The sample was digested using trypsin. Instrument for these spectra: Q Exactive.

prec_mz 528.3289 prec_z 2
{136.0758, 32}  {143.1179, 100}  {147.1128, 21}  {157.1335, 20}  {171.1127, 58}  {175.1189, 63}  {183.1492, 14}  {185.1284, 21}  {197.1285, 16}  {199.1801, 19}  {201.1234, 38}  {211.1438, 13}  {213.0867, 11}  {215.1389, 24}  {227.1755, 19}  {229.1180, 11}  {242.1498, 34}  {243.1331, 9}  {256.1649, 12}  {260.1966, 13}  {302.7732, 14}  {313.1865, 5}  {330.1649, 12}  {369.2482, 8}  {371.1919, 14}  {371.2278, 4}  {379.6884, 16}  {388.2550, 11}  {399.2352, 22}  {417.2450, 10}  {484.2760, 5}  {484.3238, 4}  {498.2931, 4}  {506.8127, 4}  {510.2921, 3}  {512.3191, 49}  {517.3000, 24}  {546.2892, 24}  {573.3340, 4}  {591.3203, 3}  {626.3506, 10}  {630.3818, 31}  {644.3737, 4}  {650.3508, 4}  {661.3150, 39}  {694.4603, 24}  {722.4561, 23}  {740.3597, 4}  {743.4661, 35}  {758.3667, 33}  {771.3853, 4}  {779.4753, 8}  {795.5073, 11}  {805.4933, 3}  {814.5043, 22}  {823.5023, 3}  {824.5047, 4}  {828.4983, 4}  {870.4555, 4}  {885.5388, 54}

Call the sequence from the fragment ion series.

The 2+ precursor ion, m/z 528.3289, has neutral mass 1054.643 Da.

Take water plus a proton (19.018) as the start and read the y series from the C-terminus:
y1 147.1128: +128.0950 = K
y2 260.1966: +113.0838 = L/I
y3 388.2550: +128.0584 = Q
y4 517.3000: +129.0450 = E
y5 630.3818: +113.0818 = L/I
y6 743.4661: +113.0843 = L/I
y7 814.5043: +71.0382 = A
y8 885.5388: +71.0345 = A
Gap between the last y ion and the whole peptide (MH+): 170.11 = perhaps A + V, or G + L/I (order unknown)

Series: b; read from: N-terminus; start: a proton (1.007):
b2 171.1127: +170.1054 = perhaps A + V, or G + L/I (order unknown)
b3 242.1498: +71.0371 = A
b4 313.1865: +71.0367 = A

Combined: [170.1054]AALLEQLK. These steps give only the mass of each gap. Any L could be I.

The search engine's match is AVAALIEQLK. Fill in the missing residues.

AV weighs 170.106, for the gap of 170.1054.
Calculated mass 1054.639 Da; observed 1054.643 Da.

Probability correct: 99%
Peak assignments: 147.1128 [y1] | 260.1966 [y2] | 388.2550 [y3] | 517.3000 [y4] | 630.3818 [y5] | 743.4661 [y6] | 814.5043 [y7] | 885.5388 [y8] | 171.1127 [b2] | 242.1498 [b3] | 313.1865 [b4] | 371.2278 [y3-NH3] | 143.1179 [a2] | 256.1649 [int AAL] | 369.2482 [int AALI] | 371.1919 [int IEQ] | 484.2760 [int LIEQ]